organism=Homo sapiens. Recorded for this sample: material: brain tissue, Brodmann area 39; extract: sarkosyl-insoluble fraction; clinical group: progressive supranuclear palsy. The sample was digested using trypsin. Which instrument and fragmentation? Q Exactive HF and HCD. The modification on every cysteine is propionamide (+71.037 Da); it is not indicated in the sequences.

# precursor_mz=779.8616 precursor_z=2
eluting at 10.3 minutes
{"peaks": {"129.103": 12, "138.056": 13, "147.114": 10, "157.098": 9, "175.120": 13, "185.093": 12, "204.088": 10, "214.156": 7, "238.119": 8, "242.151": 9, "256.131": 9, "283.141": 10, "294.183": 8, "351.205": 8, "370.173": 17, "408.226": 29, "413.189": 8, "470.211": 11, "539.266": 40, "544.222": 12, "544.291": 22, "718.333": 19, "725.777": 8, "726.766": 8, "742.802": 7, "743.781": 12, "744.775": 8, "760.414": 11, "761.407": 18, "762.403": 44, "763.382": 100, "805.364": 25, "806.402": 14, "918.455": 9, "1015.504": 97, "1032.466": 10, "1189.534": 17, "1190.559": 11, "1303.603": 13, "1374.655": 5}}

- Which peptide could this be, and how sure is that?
  SPANCPLSCPANSR - secure, 99%

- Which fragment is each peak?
  m/z 1015.504: y(9)
m/z 805.364: y(7)
m/z 544.291: y(5)
m/z 718.333: y(6)
m/z 1189.534: y(10)
m/z 370.173: b(4)
m/z 1303.603: y(11)
m/z 175.120: y(1)
m/z 544.222: b(5)
m/z 185.093: b(2)
m/z 283.141: int(PAN)
m/z 918.455: y(8)
m/z 157.098: a(2)
m/z 256.131: b(3)
m/z 238.119: b(3)-H2O
m/z 1374.655: y(12)

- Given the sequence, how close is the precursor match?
  Using the theoretical m/z of 779.8587, one obtains an error of +3.8 ppm.

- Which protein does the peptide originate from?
  IgGFc-binding protein (FCGBP, Q9Y6R7), residues 737 to 750.